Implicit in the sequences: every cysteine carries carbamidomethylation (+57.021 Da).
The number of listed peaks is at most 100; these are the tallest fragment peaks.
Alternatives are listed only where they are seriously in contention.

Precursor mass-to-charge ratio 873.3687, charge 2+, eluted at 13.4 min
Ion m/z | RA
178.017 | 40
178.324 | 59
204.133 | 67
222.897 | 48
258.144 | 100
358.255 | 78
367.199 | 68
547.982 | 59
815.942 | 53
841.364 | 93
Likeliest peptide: TGVAGEDM[Oxidation]QDNSGTYGK
How sure: very likely
Formula: C69H108N20O31S
Mass error: +1.1 ppm
Matched intensity: 49%
Bonds covered: 4 of 16
Fragment matches:
258.144  b3
841.364  y8
367.199  y3
204.133  y2

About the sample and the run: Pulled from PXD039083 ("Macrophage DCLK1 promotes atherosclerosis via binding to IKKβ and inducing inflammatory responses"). The sample under study is from Homo sapiens. The sample: strain: HEK293T; material: cell lysate immunoprecipitate; genotype: Flag-DCLK1 overexpression; extract: co-immunoprecipitation. Proteins were cut into peptides with trypsin. The mass spectrometer used was Q Exactive Plus, with HCD as the fragmentation method.